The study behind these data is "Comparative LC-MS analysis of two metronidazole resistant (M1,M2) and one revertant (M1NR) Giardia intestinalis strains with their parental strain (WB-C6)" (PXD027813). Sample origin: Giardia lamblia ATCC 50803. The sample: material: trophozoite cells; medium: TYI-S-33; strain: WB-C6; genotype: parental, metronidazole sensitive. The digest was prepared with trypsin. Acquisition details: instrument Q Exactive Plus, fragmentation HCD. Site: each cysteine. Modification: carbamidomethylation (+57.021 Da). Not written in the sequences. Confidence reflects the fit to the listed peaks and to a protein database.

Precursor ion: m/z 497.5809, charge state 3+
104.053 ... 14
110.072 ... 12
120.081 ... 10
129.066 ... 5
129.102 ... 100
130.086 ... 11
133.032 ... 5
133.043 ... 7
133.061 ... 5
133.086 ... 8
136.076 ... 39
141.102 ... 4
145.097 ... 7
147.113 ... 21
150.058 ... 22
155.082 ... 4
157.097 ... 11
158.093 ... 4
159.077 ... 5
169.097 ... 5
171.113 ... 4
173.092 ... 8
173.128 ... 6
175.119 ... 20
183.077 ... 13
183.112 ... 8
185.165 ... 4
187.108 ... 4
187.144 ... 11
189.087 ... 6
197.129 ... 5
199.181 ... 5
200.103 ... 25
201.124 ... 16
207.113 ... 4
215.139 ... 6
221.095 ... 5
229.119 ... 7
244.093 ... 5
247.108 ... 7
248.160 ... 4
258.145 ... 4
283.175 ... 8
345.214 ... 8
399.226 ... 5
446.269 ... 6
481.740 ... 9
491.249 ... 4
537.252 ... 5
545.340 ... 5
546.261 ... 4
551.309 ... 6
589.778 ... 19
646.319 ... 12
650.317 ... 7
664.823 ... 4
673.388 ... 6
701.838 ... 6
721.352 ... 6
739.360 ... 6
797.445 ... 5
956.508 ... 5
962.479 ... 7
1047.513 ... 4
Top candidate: AQISECEQELKR (confidence 0.99)
Chemical formula: C60H103N19O23S
Theoretical neutral mass: 1489.7195 Da
Cleavages seen: 6 of 11
Annotated peaks:
- y1, 175.12
- y4, 545.34
- y7, 962.48
- y7++, 481.74
- y8++, 546.26
- y9++, 589.78
- y10++, 646.32
- b2, 200.10
- y1-NH3, 158.09
- y8-H2O++, 537.25
- y11-NH3++, 701.84
- b2-NH3, 183.08
- imm C(cam), 133.04